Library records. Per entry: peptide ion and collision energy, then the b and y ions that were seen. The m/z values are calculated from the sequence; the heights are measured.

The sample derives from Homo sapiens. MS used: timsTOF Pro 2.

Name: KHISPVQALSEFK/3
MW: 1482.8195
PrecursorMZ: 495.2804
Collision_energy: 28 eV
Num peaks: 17
282.169 82 b5(2+)
294.181 100 y2
379.245 40 b3
395.732 62 b7(2+)
423.224 36 y3
466.277 54 b4
509.782 58 y9(2+)
510.256 81 y4
563.330 56 b5
623.340 66 y5
662.398 77 b6
694.377 79 y6
790.457 20 b7
822.436 70 y7
861.494 59 b8
921.504 29 y8
1018.557 47 y9

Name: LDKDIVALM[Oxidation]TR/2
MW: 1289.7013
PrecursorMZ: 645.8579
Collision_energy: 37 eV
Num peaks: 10
472.240 76 b4
536.286 47 y4
585.324 64 b5
607.323 100 y5
684.393 42 b6
706.392 35 y6
755.430 40 b7
819.476 44 y7
934.503 42 y8
1177.625 25 y10

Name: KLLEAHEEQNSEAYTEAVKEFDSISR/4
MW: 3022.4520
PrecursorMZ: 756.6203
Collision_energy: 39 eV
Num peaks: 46
262.151 43 y2
346.708 52 b6(2+)
355.270 34 b3
411.229 45 b7(2+)
462.267 62 y4
475.751 45 b8(2+)
484.313 46 b4
491.254 48 y8(2+)
539.780 88 b9(2+)
540.788 65 y9(2+)
555.350 23 b5
576.306 37 y10(2+)
577.294 49 y5
596.801 37 b10(2+)
640.318 23 b11(2+)
640.828 46 y11(2+)
691.352 17 y12(2+)
692.409 33 b6
704.839 52 b12(2+)
724.362 20 y6
740.357 40 b13(2+)
772.883 28 y13(2+)
808.402 56 y14(2+)
821.452 10 b7
821.889 35 b14(2+)
853.405 77 y7
872.413 42 b15(2+)
872.923 100 y15(2+)
916.439 17 y16(2+)
936.934 36 b16(2+)
950.494 18 b8
972.453 37 b17(2+)
973.461 41 y17(2+)
981.500 51 y8
1021.987 28 b18(2+)
1078.553 27 b9
1080.568 38 y9
1102.011 25 y19(2+)
1151.605 22 y10
1166.532 48 y20(2+)
1270.580 31 y22(2+)
1281.603 32 b22(2+)
1325.119 36 b23(2+)
1381.696 12 y12
1479.707 28 b13
1544.759 22 y13

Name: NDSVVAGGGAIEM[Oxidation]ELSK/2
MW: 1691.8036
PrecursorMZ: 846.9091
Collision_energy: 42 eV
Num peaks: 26
230.077 31 b2
234.145 31 y2
317.109 3 b3
347.229 34 y3
416.178 56 b4
476.271 22 y4
515.246 73 b5
586.283 28 b6
623.307 12 y5
643.305 25 b7
700.326 18 b8
752.349 28 y6
757.348 16 b9
828.385 24 b10
865.434 52 y7
936.471 24 y8
941.469 30 b11
993.492 39 y9
1050.514 4 y10
1070.511 17 b12
1107.535 100 y11
1178.572 43 y12
1277.641 65 y13
1346.589 7 b14
1463.741 15 y15
1546.705 16 b16

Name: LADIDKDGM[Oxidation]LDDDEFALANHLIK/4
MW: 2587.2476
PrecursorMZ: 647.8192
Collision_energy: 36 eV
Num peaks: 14
404.756 36 y7(2+)
413.239 40 b4
510.340 19 y4
624.383 88 y5
695.420 67 y6
771.388 11 b7
808.504 79 y7
879.541 100 y8
1026.609 69 y9
1088.529 50 b10
1108.494 51 b20(2+)
1145.057 85 y20(2+)
1155.652 21 y10
1385.706 50 y12

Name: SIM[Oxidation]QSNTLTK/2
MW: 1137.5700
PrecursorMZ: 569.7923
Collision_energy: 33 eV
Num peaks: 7
348.159 88 b3
361.245 74 y3
576.335 81 y5
663.367 94 y6
791.426 100 y7
938.461 64 y8
992.472 76 b9

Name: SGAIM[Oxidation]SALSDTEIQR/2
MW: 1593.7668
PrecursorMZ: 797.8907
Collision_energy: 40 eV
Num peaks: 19
303.178 56 y2
329.182 78 b4
416.262 56 y3
476.217 58 b5
545.304 59 y4
563.249 70 b6
634.286 100 b7
646.352 76 y5
747.371 33 b8
761.379 53 y6
834.403 76 b9
848.411 51 y7
949.430 36 b10
961.495 52 y8
1032.532 62 y9
1119.564 54 y10
1179.520 9 b12
1266.599 76 y11
1292.604 80 b13

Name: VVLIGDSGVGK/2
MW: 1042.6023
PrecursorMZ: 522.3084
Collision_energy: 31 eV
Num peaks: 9
312.228 19 b3
360.224 9 y4
447.256 96 y5
562.283 27 y6
619.305 100 y7
732.389 91 y8
741.414 36 b8
845.473 72 y9
944.541 43 y10

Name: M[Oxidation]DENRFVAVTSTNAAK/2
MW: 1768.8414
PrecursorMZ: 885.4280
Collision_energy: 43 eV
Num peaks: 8
392.112 100 b3
504.278 28 y5
591.310 27 y6
692.357 67 y7
791.426 61 y8
862.463 38 y9
908.393 24 b7
961.531 39 y10

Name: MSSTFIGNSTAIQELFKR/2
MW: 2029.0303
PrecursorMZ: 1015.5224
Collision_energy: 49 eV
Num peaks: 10
303.214 46 y2
450.282 42 y3
554.228 23 b5
667.312 32 b6
1004.589 18 y8
1105.636 26 y9
1192.668 38 y10
1306.711 6 y11
1363.733 100 y12
1476.817 21 y13

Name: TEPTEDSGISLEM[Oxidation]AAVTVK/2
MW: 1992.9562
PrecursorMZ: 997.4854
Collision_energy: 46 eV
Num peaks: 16
328.150 32 b3
347.229 12 y3
446.297 100 y4
558.241 30 b5
760.300 26 b7
817.321 36 b8
864.450 11 y8
930.405 27 b9
977.534 16 y9
1017.437 20 b10
1064.566 29 y10
1177.650 22 y11
1234.671 29 y12
1259.564 46 b12
1321.703 21 y13
1436.730 30 y14

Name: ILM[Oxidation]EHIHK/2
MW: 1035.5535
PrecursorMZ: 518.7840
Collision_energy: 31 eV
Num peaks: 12
227.175 31 b2
284.172 56 y2
374.211 28 b3
397.256 31 y3
503.253 36 b4
534.315 48 y4
640.312 28 b5
663.357 38 y5
753.396 52 b6
810.393 100 y6
890.455 29 b7
923.477 71 y7

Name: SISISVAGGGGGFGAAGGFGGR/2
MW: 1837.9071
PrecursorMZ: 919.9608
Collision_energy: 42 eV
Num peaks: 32
201.123 100 b2
232.140 28 y2
288.155 43 b3
289.162 39 y3
436.230 92 y4
488.271 40 b5
493.252 22 y5
550.273 71 y6
587.340 45 b6
621.310 49 y7
658.377 41 b7
692.347 46 y8
715.398 40 b8
749.369 59 y9
772.420 54 b9
829.441 68 b10
896.437 41 y10
943.484 62 b12
953.459 46 y11
1010.480 41 y12
1067.502 35 y13
1124.523 35 y14
1147.574 30 b14
1181.545 96 y15
1218.611 7 b15
1252.582 70 y16
1289.648 17 b16
1351.650 19 y17
1438.682 28 y18
1550.760 38 b19
1607.781 20 b20
1638.798 16 y20

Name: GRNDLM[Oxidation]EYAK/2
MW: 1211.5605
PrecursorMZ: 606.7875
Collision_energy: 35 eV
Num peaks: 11
328.173 47 b3
381.213 81 y3
443.200 60 b4
510.256 44 y4
556.284 100 b5
703.319 24 b6
770.375 55 y6
832.362 43 b7
885.402 46 y7
995.425 33 b8
1066.462 40 b9